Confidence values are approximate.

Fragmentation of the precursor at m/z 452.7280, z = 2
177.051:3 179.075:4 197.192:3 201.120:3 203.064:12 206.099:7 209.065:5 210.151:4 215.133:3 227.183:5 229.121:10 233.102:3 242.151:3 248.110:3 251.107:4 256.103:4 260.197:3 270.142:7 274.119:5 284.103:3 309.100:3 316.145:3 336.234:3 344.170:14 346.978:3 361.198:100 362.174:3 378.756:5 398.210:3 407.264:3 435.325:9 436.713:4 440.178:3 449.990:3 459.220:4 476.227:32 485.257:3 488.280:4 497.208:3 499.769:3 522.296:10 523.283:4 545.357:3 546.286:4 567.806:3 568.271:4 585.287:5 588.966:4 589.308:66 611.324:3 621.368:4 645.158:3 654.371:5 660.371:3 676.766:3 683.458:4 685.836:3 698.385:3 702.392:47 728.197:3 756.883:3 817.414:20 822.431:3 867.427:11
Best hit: SDLLDWR (prob. 98%)
Modified residues: none | Chemical formula: C40H61N11O13 | Calculated monoisotopic mass: 903.4450 Da | Explained intensity: 57% | Cleavages seen: 5 of 6 | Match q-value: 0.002 | Protein match: Glycogen [starch] synthase, liver (Gys2, P17625) | Residues: 593-599 | Species: Rattus norvegicus | Observed mass: 903.441 Da
Labelled peaks: 203.064 is b2; 316.145 is b3; 344.170 is y2-NH3; 361.198 is y2; 476.227 is y3; 589.308 is y4; 702.392 is y5; 817.414 is y6

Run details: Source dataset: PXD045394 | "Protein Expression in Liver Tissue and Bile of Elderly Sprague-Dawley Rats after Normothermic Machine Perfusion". In terms of species, the sample is from Rattus norvegicus. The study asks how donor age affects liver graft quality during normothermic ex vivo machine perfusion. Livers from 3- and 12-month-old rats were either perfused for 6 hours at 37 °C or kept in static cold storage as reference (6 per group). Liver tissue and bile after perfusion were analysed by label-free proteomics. Liver tissue homogenized and lyophilized; bile after 6 h perfusion; FASP digestion and desalting; nanoHPLC (UltiMate 3000) coupled to ESI-QTOF Impact II; ProteinScape label-free quantification, emPAI for bile. Recorded for this sample: strain: Sprague-Dawley; material: liver tissue. The digestion used trypsin. The instrument was impact II.